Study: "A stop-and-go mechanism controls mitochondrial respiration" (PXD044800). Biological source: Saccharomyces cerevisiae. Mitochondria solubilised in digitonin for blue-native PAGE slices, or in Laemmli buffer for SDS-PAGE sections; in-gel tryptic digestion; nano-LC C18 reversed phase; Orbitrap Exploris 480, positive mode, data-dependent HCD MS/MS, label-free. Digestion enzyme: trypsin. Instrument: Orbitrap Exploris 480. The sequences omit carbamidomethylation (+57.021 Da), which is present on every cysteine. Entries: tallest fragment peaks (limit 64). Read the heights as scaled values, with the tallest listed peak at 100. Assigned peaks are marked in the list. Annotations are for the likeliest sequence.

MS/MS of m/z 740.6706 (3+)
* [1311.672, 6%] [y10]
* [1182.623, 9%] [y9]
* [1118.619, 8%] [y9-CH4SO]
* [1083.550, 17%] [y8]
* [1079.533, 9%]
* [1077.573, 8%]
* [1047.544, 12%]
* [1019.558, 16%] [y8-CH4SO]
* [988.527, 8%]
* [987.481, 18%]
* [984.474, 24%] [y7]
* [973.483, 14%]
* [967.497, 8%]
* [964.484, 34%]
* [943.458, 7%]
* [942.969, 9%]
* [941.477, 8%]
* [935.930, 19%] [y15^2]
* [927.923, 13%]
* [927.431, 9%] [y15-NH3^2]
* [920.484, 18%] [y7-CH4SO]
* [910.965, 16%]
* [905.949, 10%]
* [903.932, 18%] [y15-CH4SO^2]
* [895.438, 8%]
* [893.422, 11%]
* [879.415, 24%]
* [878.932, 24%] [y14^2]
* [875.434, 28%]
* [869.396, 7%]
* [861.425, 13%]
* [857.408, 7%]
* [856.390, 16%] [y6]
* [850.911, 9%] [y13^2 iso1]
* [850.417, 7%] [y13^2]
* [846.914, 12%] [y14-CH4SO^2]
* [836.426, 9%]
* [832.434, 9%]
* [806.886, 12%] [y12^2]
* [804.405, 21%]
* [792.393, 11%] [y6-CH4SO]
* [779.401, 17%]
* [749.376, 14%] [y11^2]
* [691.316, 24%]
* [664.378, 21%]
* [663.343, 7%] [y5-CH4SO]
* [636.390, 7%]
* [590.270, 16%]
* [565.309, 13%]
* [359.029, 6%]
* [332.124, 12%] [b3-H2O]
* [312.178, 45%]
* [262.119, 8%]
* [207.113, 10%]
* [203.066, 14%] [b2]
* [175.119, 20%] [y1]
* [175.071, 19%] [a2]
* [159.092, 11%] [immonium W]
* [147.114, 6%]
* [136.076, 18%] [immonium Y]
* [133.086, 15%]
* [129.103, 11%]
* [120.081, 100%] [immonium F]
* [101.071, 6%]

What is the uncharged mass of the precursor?
Result 2218.990 Da; calc: (m/z − 1.00728) × 3.

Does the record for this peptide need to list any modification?
Yes, record oxidation on M15.

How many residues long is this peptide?
Its length is 18 residues.

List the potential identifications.
1) DSFNGSDWEVVKEEM[Oxidation]IYR: 99%

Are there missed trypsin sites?
No cut occurred after K12, so the count is 1.

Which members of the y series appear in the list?
y1, y6, y7, y8, y9, y10, y11, y12, y13, y14 and y15.